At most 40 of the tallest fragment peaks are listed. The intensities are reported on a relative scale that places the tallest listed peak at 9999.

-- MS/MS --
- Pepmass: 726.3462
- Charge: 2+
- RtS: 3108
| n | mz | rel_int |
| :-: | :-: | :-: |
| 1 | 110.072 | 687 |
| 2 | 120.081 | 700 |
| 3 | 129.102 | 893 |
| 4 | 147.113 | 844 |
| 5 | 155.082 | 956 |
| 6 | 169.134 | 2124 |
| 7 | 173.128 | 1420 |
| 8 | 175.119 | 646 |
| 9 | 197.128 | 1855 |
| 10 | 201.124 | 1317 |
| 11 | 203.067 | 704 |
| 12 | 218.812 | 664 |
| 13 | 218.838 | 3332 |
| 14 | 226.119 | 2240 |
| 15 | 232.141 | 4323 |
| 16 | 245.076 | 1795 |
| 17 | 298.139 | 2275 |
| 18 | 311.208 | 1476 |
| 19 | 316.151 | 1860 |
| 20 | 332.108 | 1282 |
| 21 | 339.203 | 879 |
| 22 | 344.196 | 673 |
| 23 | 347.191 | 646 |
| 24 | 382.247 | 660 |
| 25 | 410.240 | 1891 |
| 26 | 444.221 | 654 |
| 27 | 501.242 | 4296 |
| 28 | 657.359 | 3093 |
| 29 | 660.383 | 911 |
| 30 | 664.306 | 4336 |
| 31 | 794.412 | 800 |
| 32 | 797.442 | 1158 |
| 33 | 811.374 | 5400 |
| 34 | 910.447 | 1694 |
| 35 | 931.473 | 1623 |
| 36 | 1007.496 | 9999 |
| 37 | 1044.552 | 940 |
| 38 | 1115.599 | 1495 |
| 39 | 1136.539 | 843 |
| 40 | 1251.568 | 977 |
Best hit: LSDEPVFYGPDGR
Assignment confidence: 99%
Modifications: none; Monoisotopic mass: 1450.6729 Da; Precursor mass error: +3.4 ppm; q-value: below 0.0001; Protein: SD01637p (Paip1, Q7K581); Protein positions: 494-506; Taxon: Drosophila melanogaster; Measured neutral mass: 1450.678 Da
Peak identities:
120.081	immonium F
155.082	int(GP)
169.134	int(PV-CO)
173.128	a2
175.119	y1
197.128	int(PV)
201.124	b2
203.067	int(SD)
232.141	y2
245.076	int(DE)
298.139	b3-H2O
316.151	b3
332.108	int(SDE)
344.196	int(PVF)
444.221	y4
501.242	y5
664.306	y6
811.374	y7
910.447	y8
1007.496	y9
1136.539	y10
1251.568	y11

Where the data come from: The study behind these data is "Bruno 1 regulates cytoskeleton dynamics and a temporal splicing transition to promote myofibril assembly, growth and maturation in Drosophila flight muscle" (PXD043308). Material from Drosophila melanogaster was analysed. Experimental condition: material: flight muscle. Protease for the digest: trypsin. Fragmentation: HCD; instrument: Q Exactive HF.